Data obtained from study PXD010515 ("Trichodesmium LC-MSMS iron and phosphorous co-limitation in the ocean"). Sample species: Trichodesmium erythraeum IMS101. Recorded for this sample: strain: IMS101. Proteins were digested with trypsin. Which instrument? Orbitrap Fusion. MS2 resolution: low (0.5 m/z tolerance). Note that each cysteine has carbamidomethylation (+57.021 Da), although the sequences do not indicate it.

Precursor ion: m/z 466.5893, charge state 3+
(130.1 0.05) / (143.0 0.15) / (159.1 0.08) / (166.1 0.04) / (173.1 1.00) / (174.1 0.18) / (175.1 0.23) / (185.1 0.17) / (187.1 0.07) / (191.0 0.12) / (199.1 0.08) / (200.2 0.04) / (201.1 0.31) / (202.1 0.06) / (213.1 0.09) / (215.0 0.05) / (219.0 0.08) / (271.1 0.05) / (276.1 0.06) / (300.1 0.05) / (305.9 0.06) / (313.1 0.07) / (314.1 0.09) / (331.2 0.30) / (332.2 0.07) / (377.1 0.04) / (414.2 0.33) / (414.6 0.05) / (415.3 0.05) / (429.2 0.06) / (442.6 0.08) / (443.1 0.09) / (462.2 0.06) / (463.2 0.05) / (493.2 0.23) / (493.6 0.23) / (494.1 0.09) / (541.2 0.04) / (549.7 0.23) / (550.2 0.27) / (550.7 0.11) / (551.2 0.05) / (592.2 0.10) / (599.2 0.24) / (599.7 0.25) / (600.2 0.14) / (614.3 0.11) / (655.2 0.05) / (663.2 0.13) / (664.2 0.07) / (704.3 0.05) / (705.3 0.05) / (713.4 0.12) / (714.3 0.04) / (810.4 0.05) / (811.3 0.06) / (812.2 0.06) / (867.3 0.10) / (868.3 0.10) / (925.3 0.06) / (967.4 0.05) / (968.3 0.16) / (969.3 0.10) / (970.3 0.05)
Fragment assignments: 166.1: y2 2+ | 173.1: a2 | 175.1: y1 | 201.1: b2 | 300.1: b3 | 313.1: y2-H2O | 314.1: y2-NH3 | 331.2: y2 | 414.2: y6 2+ | 429.2: y3-NH3 | 443.1: y7 2+ | 493.2: y8 2+ | 550.2: y9 2+ | 592.2: y4-NH3 | 599.7: y10 2+ | 663.2: y5-NH3
Peptide call: SLVITGFAYDRR (0.99)
Modified residues: none; Elemental formula: C63H100N18O18; Calculated monoisotopic mass: 1396.7463 Da; Matched intensity: 46%; Taxon: Trichodesmium erythraeum; Precursor neutral mass: 1396.746 Da